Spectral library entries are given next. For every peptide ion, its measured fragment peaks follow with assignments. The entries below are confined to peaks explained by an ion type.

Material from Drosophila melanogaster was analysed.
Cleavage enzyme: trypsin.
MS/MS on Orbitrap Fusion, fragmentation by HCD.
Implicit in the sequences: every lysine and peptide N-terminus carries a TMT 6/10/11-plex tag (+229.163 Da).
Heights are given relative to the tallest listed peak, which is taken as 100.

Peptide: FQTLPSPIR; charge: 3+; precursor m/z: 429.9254
- 569.340=100 <y5>
- 505.297=75 <b2>
- 377.238=52 <b1>
- 606.344=46 <b3>
- 588.334=32 <b3-H2O>
- 578.349=27 <a3>
- 385.255=25 <y3>
- 175.119=24 <y1>
- 230.170=24 <whole tag>
- 368.229=23 <y3-NH3>
- 472.287=20 <y4>
- 551.329=15 <y5-H2O>
- 167.081=14 <internal PS-H2O>
- 183.149=14 <internal LP-CO>
- 349.243=14 <a1>
- 477.302=12 <a2>
- 185.092=11 <internal PS>
- 157.097=11 <internal PS-CO>
- 211.144=8 <internal LP>
- 455.261=7 <y4-NH3>
- 552.313=5 <y5-NH3>
- 271.176=5 <y2-NH3>
- 158.092=3 <y1-NH3>
- 285.173=3 <y5++>
Certainty: 0.99

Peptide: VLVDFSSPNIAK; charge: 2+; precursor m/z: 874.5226
- 230.170=100 <whole tag>
- 376.275=72 <y1>
- 656.418=60 <b4>
- 329.238=58 <b1>
- 442.322=49 <b2>
- 771.492=48 <y5>
- 447.312=33 <y2>
- 301.243=31 <a1>
- 541.391=20 <b3>
- 1092.624=17 <y8>
- 890.518=16 <b6>
- 858.524=15 <y6>
- 803.486=14 <b5>
- 977.550=14 <b7>
- 1207.650=13 <y9>
- 945.556=12 <y7>
- 560.397=10 <y3>
- 959.540=10 <b7-H2O>
- 212.103=9 <internal PN>
- 1188.645=8 <b9>
- 414.327=7 <a2>
- 1306.719=7 <y10>
- 1419.803=7 <y11>
Certainty: 0.99

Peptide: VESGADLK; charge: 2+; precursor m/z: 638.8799
- 489.359=100 <y2>
- 788.398=69 <b6>
- 230.170=58 <whole tag>
- 376.275=26 <y1>
- 458.281=22 <b2>
- 329.238=20 <b1>
- 604.386=18 <y3>
- 301.243=18 <a1>
- 673.371=14 <b5>
- 819.477=11 <y6>
- 948.520=11 <y7>
- 602.334=10 <b4>
- 545.313=9 <b3>
- 901.482=8 <b7>
- 645.376=7 <a5>
- 629.872=6 <p-H2O++>
- 732.445=6 <y5>
- 430.286=6 <a2>
- 675.424=3 <y4>
- 517.318=3 <a3>
- 930.509=3 <y7-H2O>
- 587.359=2 <y3-NH3>
Certainty: 0.99